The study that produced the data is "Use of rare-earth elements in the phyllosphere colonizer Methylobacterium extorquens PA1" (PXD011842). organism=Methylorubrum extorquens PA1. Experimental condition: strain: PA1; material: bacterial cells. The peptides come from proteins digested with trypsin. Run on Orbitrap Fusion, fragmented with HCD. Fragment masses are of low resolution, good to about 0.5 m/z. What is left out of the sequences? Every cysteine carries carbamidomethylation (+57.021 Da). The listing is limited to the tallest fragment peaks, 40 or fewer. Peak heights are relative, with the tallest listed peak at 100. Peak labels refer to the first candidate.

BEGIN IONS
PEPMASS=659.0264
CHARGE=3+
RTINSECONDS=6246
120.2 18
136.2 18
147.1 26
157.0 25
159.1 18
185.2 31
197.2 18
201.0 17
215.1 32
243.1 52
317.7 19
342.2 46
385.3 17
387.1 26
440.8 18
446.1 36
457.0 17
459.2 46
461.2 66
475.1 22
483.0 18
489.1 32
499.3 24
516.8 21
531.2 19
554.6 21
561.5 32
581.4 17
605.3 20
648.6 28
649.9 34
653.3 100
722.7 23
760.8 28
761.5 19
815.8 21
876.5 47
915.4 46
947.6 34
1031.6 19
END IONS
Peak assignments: 147.1 (y1 +K), 446.1 (y4 +VSI), 561.5 (y5 +D), 648.6 (y6 +S), 761.5 (y7 +L), 876.5 (y8 +D), 947.6 (y9 +A), 531.2 (y10++ +L), 760.8 (y14++), 243.1 (b2 +LE), 342.2 (b3 +V), 215.1 (a2), 915.4 (b8 or b17++), 653.3 (precursor-H2O+++), 120.2 (F immonium)
Leading candidate: LEVLPSFELADLSDVSIK
Conf.: very strong, 99%
Could also be: none found
Modified residues: none | Backbone bonds with an ion: 11 of 17 | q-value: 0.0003 | Taxon: Methylorubrum extorquens | Order not shown by the fragments: L1-E2, P5-E8, V15-I17